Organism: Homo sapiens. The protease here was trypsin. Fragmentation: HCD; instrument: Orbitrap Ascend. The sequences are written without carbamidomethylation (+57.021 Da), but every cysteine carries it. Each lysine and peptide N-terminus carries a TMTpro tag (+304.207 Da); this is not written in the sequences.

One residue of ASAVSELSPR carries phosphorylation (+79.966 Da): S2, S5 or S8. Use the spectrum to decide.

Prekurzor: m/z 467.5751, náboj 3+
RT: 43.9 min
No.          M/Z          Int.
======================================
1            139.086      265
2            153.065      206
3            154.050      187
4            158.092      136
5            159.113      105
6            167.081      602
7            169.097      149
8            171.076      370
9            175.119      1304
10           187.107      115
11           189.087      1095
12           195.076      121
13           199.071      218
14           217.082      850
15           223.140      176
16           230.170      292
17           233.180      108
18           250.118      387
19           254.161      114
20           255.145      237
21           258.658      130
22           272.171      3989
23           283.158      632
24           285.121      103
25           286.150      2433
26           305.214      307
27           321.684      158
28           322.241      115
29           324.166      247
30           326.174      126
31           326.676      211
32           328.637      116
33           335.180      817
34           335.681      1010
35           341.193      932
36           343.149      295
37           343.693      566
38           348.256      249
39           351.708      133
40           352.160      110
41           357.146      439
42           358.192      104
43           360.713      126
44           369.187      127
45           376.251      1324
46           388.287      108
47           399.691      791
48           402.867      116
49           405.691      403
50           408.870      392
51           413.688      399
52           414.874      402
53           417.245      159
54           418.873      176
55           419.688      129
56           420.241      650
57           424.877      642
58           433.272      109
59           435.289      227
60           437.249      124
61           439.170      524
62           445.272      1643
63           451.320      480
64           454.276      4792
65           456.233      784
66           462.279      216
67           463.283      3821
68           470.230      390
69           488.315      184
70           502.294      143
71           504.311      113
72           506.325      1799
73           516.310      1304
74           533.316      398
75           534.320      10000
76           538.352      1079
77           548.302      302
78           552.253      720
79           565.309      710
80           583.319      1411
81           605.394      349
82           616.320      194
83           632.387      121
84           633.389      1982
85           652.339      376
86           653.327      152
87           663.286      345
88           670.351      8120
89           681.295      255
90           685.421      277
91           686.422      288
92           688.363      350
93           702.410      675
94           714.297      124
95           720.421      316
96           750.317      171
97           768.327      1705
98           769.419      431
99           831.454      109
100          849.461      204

With the modification on S8 there is a fit to y3 at 439.170, y4 at 552.253 and b5 at 720.421; with it on S5 there is not. Compatible with b2 at 463.283, b3 at 534.320 and b4 at 633.389: S8. Not compatible: S2. The modification sits at S8, so the peptide is ASAVSELS[Phospho]PR.

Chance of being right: 0.99
Marked peaks: y1-NH3 158.092, int VS-CO 159.113, int VS-H2O 169.097, y1 175.119, int VS 187.107, int SE-CO 189.087, int SE-H2O 199.071, int SE 217.082, y2-H2O 254.161, y2-NH3 255.145, y2 272.171, whole tag 305.214, y6-H3PO4²⁺ 335.681, y3-H3PO4 341.193, a1 348.256, b1 376.251, a2 435.289, y3 439.170, b2-H2O 445.272, y4-H3PO4 454.276, b2 463.283, a3 506.325, b3-H2O 516.310, b3 534.320, y4 552.253, y5-H3PO4 583.319, a4 605.394, b4 633.389, y5-H2O 663.286, y6-H3PO4 670.351, y5 681.295, b5-H2O 702.410, b5 720.421, y6-H2O 750.317, y6 768.327, y7-H3PO4 769.419, b6-H2O 831.454, b6 849.461